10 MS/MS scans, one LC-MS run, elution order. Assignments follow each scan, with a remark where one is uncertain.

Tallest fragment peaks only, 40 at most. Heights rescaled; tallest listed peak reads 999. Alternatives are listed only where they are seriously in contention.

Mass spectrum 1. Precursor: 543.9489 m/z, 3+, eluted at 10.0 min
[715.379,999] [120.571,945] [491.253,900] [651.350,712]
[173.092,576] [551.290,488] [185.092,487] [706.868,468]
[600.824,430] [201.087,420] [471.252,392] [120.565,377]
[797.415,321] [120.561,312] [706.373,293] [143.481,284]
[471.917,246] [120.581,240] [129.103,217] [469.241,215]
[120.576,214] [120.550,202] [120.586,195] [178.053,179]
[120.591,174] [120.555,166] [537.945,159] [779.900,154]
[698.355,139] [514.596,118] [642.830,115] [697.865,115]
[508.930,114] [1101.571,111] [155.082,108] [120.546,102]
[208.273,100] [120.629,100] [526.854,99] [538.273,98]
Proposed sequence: AEQTVAQNK[Carbamidomethyl]NRGEK (0.25); AEQTVAQNKNRGE[Carbamidomethyl]K (0.10)
Marked peaks for the first candidate: y9 (1101.571); y9^2+ (551.290); y10^2+ +V (600.824); y11^2+ +T (651.350); y12^2+ +Q (715.379); y13^2+ +E (779.900); b2 +AE (201.087); y1-H2O (129.103); y11-NH3^2+ (642.830); y12-H2O^2+ (706.373); y12-NH3^2+ (706.868); a2 (173.092); parent-H2O^3+ (537.945); parent-NH3^3+ (538.273)

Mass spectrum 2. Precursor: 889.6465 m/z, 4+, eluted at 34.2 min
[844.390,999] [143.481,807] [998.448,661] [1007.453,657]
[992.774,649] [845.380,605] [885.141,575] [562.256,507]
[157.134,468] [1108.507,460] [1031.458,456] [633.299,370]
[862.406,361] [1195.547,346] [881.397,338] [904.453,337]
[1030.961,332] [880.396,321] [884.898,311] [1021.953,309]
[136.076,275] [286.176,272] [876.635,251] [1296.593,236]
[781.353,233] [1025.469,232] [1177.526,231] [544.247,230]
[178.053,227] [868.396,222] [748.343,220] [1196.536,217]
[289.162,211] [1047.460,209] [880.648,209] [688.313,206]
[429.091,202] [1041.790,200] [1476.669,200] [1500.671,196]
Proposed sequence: none found

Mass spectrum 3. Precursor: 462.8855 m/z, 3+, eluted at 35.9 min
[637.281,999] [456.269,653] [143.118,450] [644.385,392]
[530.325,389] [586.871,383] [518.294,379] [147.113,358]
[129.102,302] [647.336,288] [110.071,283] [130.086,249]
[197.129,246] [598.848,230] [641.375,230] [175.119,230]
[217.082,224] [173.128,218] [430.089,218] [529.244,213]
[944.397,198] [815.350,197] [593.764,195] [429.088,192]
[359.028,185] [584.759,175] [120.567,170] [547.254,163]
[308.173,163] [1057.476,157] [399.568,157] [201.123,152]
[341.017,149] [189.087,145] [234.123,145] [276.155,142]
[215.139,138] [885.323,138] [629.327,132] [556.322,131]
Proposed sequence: LSELE[Dehydrated]HM[Oxidation]C[Carbamidomethyl]LEK (0.45); LSELEHM[Oxidation]C[Carbamidomethyl]LE[Dehydrated]K (0.25)
Marked peaks for the first candidate: y1 +K (147.113); y2 +E (276.155); y7 (944.397); y8 +L (1057.476); y8^2+ (529.244); y9^2+ +E (593.764); y10^2+ +S (637.281); b2 +LS (201.123); y1-H2O (129.102); y1-NH3 (130.086); y6-H2O (815.350); y9-H2O^2+ (584.759); a2 (173.128); H immonium (110.071)

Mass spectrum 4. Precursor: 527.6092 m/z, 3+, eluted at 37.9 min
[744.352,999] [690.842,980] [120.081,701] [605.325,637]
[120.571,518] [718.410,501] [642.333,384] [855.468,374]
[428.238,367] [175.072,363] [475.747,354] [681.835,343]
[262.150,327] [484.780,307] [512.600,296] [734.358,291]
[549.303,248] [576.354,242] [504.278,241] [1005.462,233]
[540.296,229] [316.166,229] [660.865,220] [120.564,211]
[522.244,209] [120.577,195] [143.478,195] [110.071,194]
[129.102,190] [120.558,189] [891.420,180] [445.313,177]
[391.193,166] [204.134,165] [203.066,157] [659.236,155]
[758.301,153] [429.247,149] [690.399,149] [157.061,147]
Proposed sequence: ERITEDFNMLKK[Carbamidomethyl] (0.20); ERITEDFNMLK[Carbamidomethyl]K (0.15)
Marked peaks for the first candidate: y1 +K[Carbamidomethyl] (204.134); y3 +LK (445.313); y4 +M (576.354); y5 +N (690.399); b6 (744.352); b7 +F (891.420); b8 +N (1005.462); F immonium (120.081)

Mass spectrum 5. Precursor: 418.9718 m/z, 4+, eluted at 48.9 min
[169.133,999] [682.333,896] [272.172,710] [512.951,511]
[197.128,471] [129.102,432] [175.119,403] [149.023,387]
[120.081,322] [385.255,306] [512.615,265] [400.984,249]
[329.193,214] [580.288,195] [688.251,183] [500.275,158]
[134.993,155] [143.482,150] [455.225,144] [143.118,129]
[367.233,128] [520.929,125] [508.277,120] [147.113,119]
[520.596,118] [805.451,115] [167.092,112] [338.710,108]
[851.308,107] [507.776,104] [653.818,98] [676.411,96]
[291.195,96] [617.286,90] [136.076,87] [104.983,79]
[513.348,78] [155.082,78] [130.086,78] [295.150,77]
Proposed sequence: [Carbamidomethyl]-VLAESSSSNPMKLPR (0.25); VLAESSSSNPM[Carbamidomethyl]KLPR (0.05)
Marked peaks for the first candidate: y1 +R (175.119); y2 +P (272.172); y3 +L (385.255); y4 +K (513.348); a1 (129.102)

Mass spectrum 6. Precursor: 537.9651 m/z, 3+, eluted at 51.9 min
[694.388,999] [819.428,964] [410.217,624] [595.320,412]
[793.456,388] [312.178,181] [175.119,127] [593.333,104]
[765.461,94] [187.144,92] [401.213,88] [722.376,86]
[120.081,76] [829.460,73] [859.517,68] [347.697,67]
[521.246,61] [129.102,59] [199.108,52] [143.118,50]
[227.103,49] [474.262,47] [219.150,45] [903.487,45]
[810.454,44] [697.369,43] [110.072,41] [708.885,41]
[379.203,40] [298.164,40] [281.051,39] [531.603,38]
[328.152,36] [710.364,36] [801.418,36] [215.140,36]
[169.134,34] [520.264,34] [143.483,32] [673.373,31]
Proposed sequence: [Acetyl]-IRPADVVPETIMTK (0.30)
Marked peaks: y3 +MTK (379.203); y5 +TI (593.333); y6 +E (722.376); y7 +P (819.428); y7^2+ (410.217); b5 (595.320); b5^2+ (298.164); b6 +V (694.388); b6^2+ (347.697); b7 +V (793.456); y1-H2O (129.102); y7-H2O (801.418); y7-H2O^2+ (401.213); a7 (765.461); int. TI-CO (187.144); int. PE-CO (199.108); int. TI (215.140); int. PE (227.103); int. PET (328.152)

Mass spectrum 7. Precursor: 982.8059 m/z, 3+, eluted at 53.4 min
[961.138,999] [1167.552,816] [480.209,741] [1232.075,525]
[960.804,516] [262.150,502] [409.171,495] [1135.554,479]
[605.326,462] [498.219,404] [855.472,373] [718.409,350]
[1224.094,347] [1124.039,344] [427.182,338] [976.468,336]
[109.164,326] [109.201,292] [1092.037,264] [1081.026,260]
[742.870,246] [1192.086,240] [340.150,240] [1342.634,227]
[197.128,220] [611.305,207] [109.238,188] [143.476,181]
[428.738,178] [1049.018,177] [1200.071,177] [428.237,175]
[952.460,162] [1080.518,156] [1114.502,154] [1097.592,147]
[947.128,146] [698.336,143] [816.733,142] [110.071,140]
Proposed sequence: Q[Deamidated]IDSALSSGTVMRDSNGEEIHLTLESR (0.35)
Marked peaks: y2 +SR (262.150); y5 +TLE (605.326); y6 +L (718.409); y7 +H (855.472); y7^2+ (428.237); y9 +EI (1097.592); y13^2+ (742.870); b3-H2O (340.150); b4-H2O (427.182); b5-H2O (498.219); b6-H2O (611.305); b7-H2O (698.336); H immonium (110.071); y7^2+ M+1 (428.738)

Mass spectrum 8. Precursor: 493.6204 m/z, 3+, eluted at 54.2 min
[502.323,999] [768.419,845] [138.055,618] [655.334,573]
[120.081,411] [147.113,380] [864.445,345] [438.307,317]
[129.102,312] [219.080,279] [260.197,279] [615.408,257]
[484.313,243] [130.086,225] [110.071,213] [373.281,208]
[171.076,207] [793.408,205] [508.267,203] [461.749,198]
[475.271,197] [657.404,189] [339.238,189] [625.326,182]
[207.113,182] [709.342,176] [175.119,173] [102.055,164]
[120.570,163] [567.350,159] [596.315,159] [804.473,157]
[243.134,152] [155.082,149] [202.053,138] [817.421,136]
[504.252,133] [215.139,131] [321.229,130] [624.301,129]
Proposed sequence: KPLVEED[Dehydrated]ALEILK (0.50); KPLVEE[Dehydrated]DALEILK (0.40)
Marked peaks for the first candidate: y1 +K (147.113); y2 +L (260.197); y3 +I (373.281); y4 +E (502.323); y5 +L (615.408); b3 +KPL (339.238); b4 +V (438.307); b5 +E (567.350); b7 +ED[Dehydrated] (793.408); b8 +A (864.445); y1-H2O (129.102); y1-NH3 (130.086); y4-H2O (484.313); b3-H2O (321.229); E immonium (102.055)

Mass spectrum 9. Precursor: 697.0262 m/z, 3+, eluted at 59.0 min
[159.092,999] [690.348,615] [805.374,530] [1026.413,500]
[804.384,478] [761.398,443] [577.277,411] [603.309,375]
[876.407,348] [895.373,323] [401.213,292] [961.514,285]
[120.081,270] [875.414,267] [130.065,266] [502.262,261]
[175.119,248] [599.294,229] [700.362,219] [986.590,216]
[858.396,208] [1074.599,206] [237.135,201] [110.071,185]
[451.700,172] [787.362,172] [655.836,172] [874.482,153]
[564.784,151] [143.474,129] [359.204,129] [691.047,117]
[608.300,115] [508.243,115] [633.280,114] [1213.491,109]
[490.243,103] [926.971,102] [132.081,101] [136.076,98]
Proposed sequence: VHIN[Ammonia-loss]GC[Carbamidomethyl]HTLLSLALSMPSR (0.70)
Marked peaks: y1 +R (175.119); y3 +PS (359.204); y4 +M (490.243); y5 +S (577.277); y7 +AL (761.398); y8 +L (874.482); y9 +S (961.514); y10 +L (1074.599); y17^2+ (926.971); b2 +VH (237.135); b8^2+ (451.700); b9^2+ +L (508.243); b10^2+ +L (564.784); b11^2+ +S (608.300); b13^2+ +LA (700.362); b11-H2O^2+ (599.294); b12-H2O^2+ (655.836); H immonium (110.071)

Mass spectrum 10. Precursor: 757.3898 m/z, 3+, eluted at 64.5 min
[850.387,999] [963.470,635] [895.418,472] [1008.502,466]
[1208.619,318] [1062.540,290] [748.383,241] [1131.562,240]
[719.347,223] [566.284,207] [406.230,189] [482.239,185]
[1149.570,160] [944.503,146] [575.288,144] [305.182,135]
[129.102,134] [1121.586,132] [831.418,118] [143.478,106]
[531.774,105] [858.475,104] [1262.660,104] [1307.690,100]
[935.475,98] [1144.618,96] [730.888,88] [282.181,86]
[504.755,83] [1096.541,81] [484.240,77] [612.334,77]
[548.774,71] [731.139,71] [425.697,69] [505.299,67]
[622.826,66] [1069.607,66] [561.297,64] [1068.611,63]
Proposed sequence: GVRD[Carbamidomethyl]YAMIVSLLM[Oxidation]NEVTSAK (0.40); [Carbamidomethyl]-GVRDYAMIVSLLM[Oxidation]NEVTSAK (0.10)
Marked peaks for the first candidate: y3 +SAK (305.182); y4 +T (406.230); y5 +V (505.299); y7 +NE (748.383); y8 +M[Oxidation] (895.418); y9 +L (1008.502); y9^2+ (504.755); y10 +L (1121.586); y10^2+ (561.297); y11 +S (1208.619); y12 +V (1307.690); b6 (719.347); b7 +M (850.387); b7^2+ (425.697); b8 +I (963.470); b8^2+ (482.239); b9 +V (1062.540); b9^2+ (531.774); b10 +S (1149.570); b10^2+ (575.288); b11 +L (1262.660); y8-CH4SO (831.418); y9-CH4SO (944.503); y11-CH4SO (1144.618); b10-H2O (1131.562); b10-H2O^2+ (566.284); b11-H2O^2+ (622.826); a2 (129.102); a8 (935.475)

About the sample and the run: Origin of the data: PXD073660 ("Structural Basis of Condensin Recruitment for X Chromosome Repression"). Species sampled: Caenorhabditis elegans. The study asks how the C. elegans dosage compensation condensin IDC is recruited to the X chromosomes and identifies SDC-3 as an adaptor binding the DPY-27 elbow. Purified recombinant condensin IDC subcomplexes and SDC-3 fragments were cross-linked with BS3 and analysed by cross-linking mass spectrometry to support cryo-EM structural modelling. Protein cleavage by trypsin. The instrument used was Orbitrap Ascend.